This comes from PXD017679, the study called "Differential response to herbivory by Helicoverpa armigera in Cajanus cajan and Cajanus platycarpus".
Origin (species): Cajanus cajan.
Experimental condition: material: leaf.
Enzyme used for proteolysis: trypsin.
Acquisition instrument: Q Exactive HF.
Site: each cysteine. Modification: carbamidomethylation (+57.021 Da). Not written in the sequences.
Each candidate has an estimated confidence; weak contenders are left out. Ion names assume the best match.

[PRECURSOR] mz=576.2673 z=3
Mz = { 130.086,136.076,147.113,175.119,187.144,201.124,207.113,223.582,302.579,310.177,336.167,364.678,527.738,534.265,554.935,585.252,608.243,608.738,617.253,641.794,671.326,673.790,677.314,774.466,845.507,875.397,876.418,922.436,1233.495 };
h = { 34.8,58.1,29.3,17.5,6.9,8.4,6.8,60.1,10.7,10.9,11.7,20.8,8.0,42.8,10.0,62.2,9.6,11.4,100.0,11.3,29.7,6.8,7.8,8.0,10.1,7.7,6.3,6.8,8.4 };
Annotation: y1-17 at 130.086; imm(Y) at 136.076; y1 at 147.113; y2 at 310.177; b5(2+) at 336.167; b6(2+) at 364.678; b4 at 534.265; parent-64(3+) at 554.935; b10-18(2+) at 608.243; b10-17(2+) at 608.738; b10(2+) at 617.253; b5 at 671.326; b11(2+) at 673.790; b10 at 1233.495
Proposed peptide: RFTEHGM[+15.9949]NEDLAYK
Chance of being right: 99%
Competing matches: none found
Elemental formula: C74H111N21O25S; Theoretical neutral mass: 1725.7781 Da; Bonds covered: 7 of 13; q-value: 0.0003; Protein match: Ketol-acid reductoisomerase (KK1_024673, A0A151SEY7); Residues: 321-334; Taxon: Cajanus cajan